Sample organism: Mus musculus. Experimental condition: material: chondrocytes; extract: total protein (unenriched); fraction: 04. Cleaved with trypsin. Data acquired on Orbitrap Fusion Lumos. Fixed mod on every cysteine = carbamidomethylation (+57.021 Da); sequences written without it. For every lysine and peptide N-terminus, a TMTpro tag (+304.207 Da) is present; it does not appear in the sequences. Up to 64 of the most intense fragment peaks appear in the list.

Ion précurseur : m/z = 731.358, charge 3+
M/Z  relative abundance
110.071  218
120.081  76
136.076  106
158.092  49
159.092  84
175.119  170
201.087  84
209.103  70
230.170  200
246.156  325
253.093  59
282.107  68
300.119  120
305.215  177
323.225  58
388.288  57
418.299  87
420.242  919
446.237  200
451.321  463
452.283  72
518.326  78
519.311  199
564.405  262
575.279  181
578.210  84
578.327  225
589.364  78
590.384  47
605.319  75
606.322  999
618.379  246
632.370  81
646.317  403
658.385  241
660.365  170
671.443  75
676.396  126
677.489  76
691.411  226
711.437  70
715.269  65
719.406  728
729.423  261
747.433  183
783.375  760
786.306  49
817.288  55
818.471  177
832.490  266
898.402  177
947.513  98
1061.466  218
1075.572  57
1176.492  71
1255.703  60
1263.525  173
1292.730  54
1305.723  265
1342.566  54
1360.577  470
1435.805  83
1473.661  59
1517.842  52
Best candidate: DWILPSDYDHAEAEAR
Estimated confidence: 0.99
PTMs: only the fixed ones
Chemical formula: C91[13C]7H143N23[15N]2O32
Calculated mass: 2191.0507 Da
Matched intensity: 65%
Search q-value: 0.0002
From protein: Calumenin (Calu, O35887)
Organism: Mus musculus
Order not shown by the fragments: A13-E14
Matched peaks:
- immonium H, 110.071
- immonium Y, 136.076
- y1-NH3, 158.092
- immonium W, 159.092
- y1, 175.119
- internal-AE, 201.087
- internal-HA, 209.103
- y2, 246.156
- internal-DH, 253.093
- internal-PSD-H2O, 282.107
- internal-PSD, 300.119
- whole tag, 305.215
- b1, 420.242
- y4, 446.237
- y5, 575.279
- internal-PSDYD, 578.210
- a2, 578.327
- b2, 606.322
- y6, 646.317
- a3, 691.411
- internal-PSDYDH, 715.269
- b3, 719.406
- y7, 783.375
- b4, 832.490
- y8, 898.402
- y9, 1061.466
- y10, 1176.492
- y11, 1263.525
- y12-H2O, 1342.566
- y12, 1360.577
- y13, 1473.661